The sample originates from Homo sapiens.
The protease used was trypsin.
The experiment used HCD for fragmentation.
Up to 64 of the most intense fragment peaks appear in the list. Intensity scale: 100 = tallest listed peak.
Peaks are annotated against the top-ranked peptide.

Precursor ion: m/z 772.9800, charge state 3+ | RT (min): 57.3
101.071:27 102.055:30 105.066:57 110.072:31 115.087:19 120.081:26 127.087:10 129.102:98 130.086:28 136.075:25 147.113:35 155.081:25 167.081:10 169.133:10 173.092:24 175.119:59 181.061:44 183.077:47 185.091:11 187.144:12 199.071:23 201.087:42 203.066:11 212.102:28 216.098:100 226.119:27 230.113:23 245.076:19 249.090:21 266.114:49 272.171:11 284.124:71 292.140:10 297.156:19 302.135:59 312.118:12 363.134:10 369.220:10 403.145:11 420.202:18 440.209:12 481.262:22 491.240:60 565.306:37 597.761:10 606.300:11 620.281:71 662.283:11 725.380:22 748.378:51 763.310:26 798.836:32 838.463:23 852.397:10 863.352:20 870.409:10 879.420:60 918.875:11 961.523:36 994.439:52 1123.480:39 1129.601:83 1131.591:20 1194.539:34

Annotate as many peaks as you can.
{"175.119": "y1", "420.202": "y3", "491.240": "y4", "620.281": "y5", "748.378": "y6", "879.420": "y7", "440.209": "y7²⁺", "994.439": "y8", "1123.480": "y9", "1194.539": "y10", "597.761": "y10²⁺", "662.283": "y11²⁺", "763.310": "y13²⁺", "798.836": "y14²⁺", "863.352": "y15²⁺", "216.098": "b2", "363.134": "b3", "302.135": "y5-NH3²⁺", "918.875": "y16-NH3²⁺", "199.071": "b2-NH3", "403.145": "internal EASD", "101.071": "immonium Q", "102.055": "immonium E"}

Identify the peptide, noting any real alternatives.
1. SQM[+15.9949]TQEASDEAEDMKEAMNR (prob. 90%)

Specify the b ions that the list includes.
b2 and b3.